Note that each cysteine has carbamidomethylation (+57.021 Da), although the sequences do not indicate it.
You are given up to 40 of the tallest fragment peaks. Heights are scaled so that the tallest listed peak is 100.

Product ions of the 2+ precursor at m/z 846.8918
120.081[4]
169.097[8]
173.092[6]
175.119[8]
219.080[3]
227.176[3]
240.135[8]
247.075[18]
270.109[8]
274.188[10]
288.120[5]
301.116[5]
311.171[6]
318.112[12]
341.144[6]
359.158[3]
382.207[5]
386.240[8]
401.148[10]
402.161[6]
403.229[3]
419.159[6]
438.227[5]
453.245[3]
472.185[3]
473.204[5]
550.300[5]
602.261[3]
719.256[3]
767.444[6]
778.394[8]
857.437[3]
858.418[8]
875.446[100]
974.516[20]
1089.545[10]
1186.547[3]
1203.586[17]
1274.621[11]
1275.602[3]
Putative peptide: MDATANDVPPMFEVR (prob. 99%)
Elemental formula: C72H113N19O24S2
Matched intensity: 81%
Bond coverage: 12 of 14
Organism: Caenorhabditis elegans
Neutral mass: 1691.769 Da
Order not fixed by the main ion series: M1-D2, P10-M11
Fragment ions: 120.081 -> imm. F; 173.092 -> int(AT); 175.119 -> y(1); 219.080 -> a(2); 247.075 -> b(2); 270.109 -> int(DAT-H2O); 274.188 -> y(2); 288.120 -> int(DAT); 301.116 -> int(AND); 318.112 -> b(3); 359.158 -> int(DATA); 401.148 -> b(4)-H2O; 402.161 -> int(TAND); 403.229 -> y(3); 419.159 -> b(4); 438.227 -> y(7)++; 472.185 -> b(5)-H2O; 550.300 -> y(4); 778.394 -> y(6); 857.437 -> y(7)-H2O; 858.418 -> y(7)-NH3; 875.446 -> y(7); 974.516 -> y(8); 1089.545 -> y(9); 1203.586 -> y(10); 1274.621 -> y(11)

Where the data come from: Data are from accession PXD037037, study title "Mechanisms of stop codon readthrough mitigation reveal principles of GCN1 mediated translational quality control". Species listed for the study: Caenorhabditis elegans and Homo sapiens. Protein digestion was performed with trypsin. These are HCD spectra acquired on Q Exactive HF.